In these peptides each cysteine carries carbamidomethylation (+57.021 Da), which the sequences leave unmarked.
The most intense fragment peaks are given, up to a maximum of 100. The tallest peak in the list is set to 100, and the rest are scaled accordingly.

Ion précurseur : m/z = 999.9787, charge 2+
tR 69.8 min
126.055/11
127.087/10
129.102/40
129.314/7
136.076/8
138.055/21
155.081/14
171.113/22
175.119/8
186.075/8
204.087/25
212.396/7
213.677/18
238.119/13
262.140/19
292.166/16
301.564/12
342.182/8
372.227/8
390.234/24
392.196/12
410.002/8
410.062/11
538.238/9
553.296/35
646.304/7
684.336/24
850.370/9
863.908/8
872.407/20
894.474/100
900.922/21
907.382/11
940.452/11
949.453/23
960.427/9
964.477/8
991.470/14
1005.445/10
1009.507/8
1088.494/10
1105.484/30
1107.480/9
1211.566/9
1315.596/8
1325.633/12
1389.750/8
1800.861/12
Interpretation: TPGPGTYNTTDPIMYKDK, probability 0.99
Modifications: none; Elemental formula: C88H135N21O30S; Monoisotopic mass: 1997.9404 Da; Error: +1.2 ppm; Intensity explained: 69%; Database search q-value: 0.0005
Identified fragments: y7 (894.474), y1-H2O (129.102), y4 (553.296), b11 (1105.484), y3 (390.234), y5 (684.336), y17^2 (949.453), a2 (171.113), y16^2 (900.922), y15^2 (872.407), y2 (262.140), internal-YK (292.166), precursor-NH3^2 (991.470), internal-PG (155.081), b3-H2O (238.119), b5-H2O (392.196), y11 (1325.633), y16 (1800.861), y17-H2O^2 (940.452), internal-PG-CO (127.087), y15-NH3^2 (863.908), b13 (1315.596), y8 (1009.507), y3-H2O (372.227), immonium Y (136.076), internal-PIM (342.182)

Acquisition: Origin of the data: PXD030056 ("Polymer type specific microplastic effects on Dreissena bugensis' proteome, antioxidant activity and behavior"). The sample analysed here came from Dreissena rostriformis bugensis. Digestive gland lysed in urea/thiourea/CHAPS buffer, sonicated, reduced, alkylated and trypsin-digested in solution; nano-LC on PepMap C18 (50 cm) with 170 min gradient; Q Exactive HF-X data-dependent acquisition, top 15. Experimental condition: material: digestive gland. Enzymatic digestion was performed using trypsin. The mass spectrometer used for acquisition was Q Exactive HF-X.